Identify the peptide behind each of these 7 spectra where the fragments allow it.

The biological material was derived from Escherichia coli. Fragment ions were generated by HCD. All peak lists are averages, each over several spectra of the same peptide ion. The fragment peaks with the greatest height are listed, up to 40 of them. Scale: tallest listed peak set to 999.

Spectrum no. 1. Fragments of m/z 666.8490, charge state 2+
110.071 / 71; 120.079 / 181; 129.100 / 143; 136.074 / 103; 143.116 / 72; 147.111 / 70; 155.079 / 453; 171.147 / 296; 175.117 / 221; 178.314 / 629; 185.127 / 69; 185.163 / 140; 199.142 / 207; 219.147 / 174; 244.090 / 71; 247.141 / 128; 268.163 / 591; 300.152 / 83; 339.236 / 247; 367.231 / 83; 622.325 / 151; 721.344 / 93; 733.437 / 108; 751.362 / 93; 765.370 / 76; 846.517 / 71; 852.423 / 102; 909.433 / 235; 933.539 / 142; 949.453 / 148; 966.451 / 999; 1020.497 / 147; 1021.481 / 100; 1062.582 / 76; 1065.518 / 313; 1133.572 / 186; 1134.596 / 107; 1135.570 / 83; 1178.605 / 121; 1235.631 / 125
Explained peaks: 120.079 [Imm-F]; 155.079 [b2]; 175.117 [y1]; 268.163 [b3]; 339.236 [a4]; 367.231 [b4]; 622.325 [y5]; 751.362 [y6]; 852.423 [y7]; 909.433 [y8]; 966.451 [y9]; 1065.518 [y10]; 1178.605 [y11]; 1235.631 [y12]
Ranking:
#1 PGLVGGTEFSNVR (very strong)
Chemical formula: C58H93N17O19; Order not shown by the fragments: F9-V12

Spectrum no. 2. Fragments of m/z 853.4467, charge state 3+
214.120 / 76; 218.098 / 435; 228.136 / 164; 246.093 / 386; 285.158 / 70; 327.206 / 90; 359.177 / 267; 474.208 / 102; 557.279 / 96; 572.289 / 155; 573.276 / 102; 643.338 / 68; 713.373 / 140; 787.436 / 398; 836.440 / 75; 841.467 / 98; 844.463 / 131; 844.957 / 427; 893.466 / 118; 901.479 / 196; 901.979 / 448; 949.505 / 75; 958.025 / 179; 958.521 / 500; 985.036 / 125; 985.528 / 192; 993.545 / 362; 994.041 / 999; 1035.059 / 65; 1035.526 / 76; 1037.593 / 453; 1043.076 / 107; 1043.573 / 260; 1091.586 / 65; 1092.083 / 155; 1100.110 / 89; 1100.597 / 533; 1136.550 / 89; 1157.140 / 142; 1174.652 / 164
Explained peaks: 214.120 [int. NV]; 218.098 [a2]; 228.136 [int. IN]; 246.093 [b2]; 285.158 [int. NVA]; 327.206 [int. INV]; 359.177 [b3]; 557.279 [y5]; 572.289 [b5]; 643.338 [b6]; 713.373 [y7]; 787.436 [y15++]; 836.440 [y16-NH3++]; 841.467 [y8]; 844.957 [y16++]; 893.466 [y17-NH3++]; 901.979 [y17++]; 949.505 [y18-H2O++]; 958.521 [y18++]; 985.036 [y19-H2O++]; 985.528 [y19-NH3++]; 994.041 [y19++]; 1035.059 [y20-NH3++]; 1037.593 [y10]; 1043.573 [y20++]; 1091.586 [y21-H2O++]; 1092.083 [y21-NH3++]; 1100.597 [y21++]; 1157.140 [y22++]; 1174.652 [y11]
Ranking:
#1 NMINVALNN[Deamidated]GTLQHPVKGVHTGSR (moderate)
#2 NMINVALN[Deamidated]NGTLQHPVKGVHTGSR (very weak)
#3 NMIN[Deamidated]VALNNGTLQHPVKGVHTGSR (very weak)

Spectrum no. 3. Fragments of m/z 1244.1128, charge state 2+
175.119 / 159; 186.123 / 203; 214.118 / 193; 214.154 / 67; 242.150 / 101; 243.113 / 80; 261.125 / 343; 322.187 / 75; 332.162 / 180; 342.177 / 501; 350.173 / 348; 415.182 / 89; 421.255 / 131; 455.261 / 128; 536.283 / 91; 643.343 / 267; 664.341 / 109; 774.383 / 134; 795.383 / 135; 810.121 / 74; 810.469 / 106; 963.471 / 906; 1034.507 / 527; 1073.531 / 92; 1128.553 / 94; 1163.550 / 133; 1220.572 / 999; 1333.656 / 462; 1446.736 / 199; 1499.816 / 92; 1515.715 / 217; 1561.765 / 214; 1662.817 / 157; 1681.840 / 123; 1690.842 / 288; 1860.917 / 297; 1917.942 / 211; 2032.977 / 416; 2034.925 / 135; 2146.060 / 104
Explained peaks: 175.119 [y1]; 186.123 [a2]; 214.118 [b2]; 214.154 [int. QL-CO]; 242.150 [int. QL]; 322.187 [y2]; 342.177 [b3]; 415.182 [int. PTTD]; 421.255 [y3]; 455.261 [b4]; 536.283 [y4]; 664.341 [y5]; 795.383 [y6]; 963.471 [y8]; 1034.507 [y9]; 1073.531 [y20++]; 1128.553 [y21-H2O++]; 1163.550 [y10]; 1220.572 [y11]; 1333.656 [y12]; 1446.736 [y13]; 1561.765 [y14]; 1662.817 [y15]; 1860.917 [y17]; 1917.942 [y18]; 2032.977 [y19]; 2146.060 [y20]
Ranking:
#1 NVQLN[Deamidated]GPTTDIIGEAPAMQDVFR (very strong)
Chemical formula: C107H171N29O37S; Order not shown by the fragments: N1-V2, P7-T8, P16-A17

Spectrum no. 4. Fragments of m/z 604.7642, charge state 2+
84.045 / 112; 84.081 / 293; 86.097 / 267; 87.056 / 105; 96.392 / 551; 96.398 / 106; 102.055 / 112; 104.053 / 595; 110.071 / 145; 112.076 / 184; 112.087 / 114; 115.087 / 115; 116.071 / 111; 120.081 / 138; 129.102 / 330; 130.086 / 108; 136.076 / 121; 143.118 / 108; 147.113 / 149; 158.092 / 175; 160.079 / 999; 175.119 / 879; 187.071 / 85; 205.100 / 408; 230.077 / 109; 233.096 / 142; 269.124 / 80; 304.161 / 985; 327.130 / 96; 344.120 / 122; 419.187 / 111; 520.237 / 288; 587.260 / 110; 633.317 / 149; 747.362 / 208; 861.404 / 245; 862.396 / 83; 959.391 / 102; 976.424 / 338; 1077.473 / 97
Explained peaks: 84.045 [Imm-E-H2O]; 86.097 [Imm-L/I]; 87.056 [Imm-N]; 102.055 [Imm-E]; 104.053 [Imm-M]; 112.087 [Imm-R-NH3]; 158.092 [y1-NH3]; 175.119 [y1]; 205.100 [a2]; 230.077 [int. N[Deamidated]N]; 233.096 [b2]; 304.161 [y2]; 344.120 [int. N[Deamidated]NN]; 419.187 [y3]; 520.237 [y4]; 633.317 [y5]; 747.362 [y6]; 861.404 [y7]; 862.396 [y7 13C]; 959.391 [y8-NH3]; 976.424 [y8]; 1077.473 [y9]
Ranking:
#1 MTN[Deamidated]NNLTDER (moderate)
#2 MTNN[Deamidated]NLTDER (very weak)

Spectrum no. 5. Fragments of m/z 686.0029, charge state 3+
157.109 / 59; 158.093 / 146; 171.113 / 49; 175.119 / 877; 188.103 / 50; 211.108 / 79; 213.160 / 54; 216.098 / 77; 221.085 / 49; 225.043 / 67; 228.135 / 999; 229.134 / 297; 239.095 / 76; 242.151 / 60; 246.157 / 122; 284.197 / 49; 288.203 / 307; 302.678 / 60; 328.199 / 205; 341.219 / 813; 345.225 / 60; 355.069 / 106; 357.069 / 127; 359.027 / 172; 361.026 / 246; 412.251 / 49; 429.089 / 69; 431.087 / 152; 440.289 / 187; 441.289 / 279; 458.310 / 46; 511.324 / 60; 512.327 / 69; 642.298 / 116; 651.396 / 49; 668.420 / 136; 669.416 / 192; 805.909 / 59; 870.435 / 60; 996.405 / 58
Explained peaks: 157.109 [y1-H2O]; 158.093 [y1-NH3]; 175.119 [y1]; 188.103 [a2]; 216.098 [b2]; 288.203 [y2]; 642.298 [y11++]; 805.909 [y14++]
Ranking:
#1 NTTETLLPGRPEDNDDLR (strong)
Chemical formula: C84H138N26O34; Order not shown by the fragments: N1-T2, T3-E4, T5-L7, P8-D16

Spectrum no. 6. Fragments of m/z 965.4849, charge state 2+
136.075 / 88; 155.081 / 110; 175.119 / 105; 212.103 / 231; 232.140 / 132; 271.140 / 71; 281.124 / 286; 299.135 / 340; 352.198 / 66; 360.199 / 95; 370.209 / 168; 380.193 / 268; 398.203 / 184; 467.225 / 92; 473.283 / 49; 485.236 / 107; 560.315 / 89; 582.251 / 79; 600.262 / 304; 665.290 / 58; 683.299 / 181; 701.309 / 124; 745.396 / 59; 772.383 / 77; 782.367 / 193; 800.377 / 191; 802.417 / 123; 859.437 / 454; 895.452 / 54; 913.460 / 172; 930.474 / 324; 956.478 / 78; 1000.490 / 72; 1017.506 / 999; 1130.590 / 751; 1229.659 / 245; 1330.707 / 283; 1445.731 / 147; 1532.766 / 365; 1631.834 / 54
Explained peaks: 155.081 [b2]; 175.119 [y1]; 212.103 [b3]; 232.140 [y2]; 271.140 [a4]; 281.124 [b4-H2O]; 299.135 [b4]; 360.199 [y3]; 370.209 [a5]; 380.193 [b5-H2O]; 398.203 [b5]; 467.225 [b6-H2O]; 473.283 [y4]; 485.236 [b6]; 560.315 [y5]; 582.251 [b7-H2O]; 600.262 [b7]; 683.299 [b8-H2O]; 701.309 [b8]; 745.396 [y7]; 772.383 [a9]; 782.367 [b9-H2O]; 800.377 [b9]; 802.417 [y8]; 859.437 [y9]; 895.452 [b10-H2O]; 913.460 [b10]; 930.474 [y10]; 956.478 [precursor-H2O++]; 1000.490 [b11]; 1017.506 [y11]; 1130.590 [y12]; 1229.659 [y13]; 1330.707 [y14]; 1445.731 [y15]; 1532.766 [y16]; 1631.834 [y17]
Ranking:
#1 PGGSVSDTVISAGGGQSLQGR (very strong)
Chemical formula: C78H132N26O31; Order not shown by the fragments: P1-G2, G15-Q16

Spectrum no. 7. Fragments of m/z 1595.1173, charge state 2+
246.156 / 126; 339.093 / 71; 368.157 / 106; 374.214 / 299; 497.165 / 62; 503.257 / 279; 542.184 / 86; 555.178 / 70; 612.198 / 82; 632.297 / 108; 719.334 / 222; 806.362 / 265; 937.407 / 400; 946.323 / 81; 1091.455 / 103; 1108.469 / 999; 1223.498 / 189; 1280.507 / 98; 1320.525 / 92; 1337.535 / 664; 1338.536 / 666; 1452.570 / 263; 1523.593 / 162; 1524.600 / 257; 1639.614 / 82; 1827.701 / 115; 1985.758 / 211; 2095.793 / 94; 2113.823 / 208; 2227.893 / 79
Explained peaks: 246.156 [y2]; 374.214 [y3]; 503.257 [y4]; 542.184 [b6-H2O]; 632.297 [y5]; 719.334 [y6]; 806.362 [y7]; 937.407 [y8]; 946.323 [b10-H2O]; 1091.455 [y10-NH3]; 1108.469 [y10]; 1223.498 [y11]; 1280.507 [y12]; 1320.525 [y13-NH3]; 1337.535 [y13]; 1338.536 [y13 13C]; 1452.570 [y14]; 1523.593 [y15]; 1524.600 [y15 13C]; 2095.793 [y22-NH3]
Ranking:
#1 N[Deamidated]ASNDGSEGMLGAGTGMDAN[Deamidated]GGN[Deamidated]GNMSSEEQAR (moderate)
#2 NASN[Deamidated]DGSEGMLGAGTGMDAN[Deamidated]GGN[Deamidated]GNMSSEEQAR (very weak)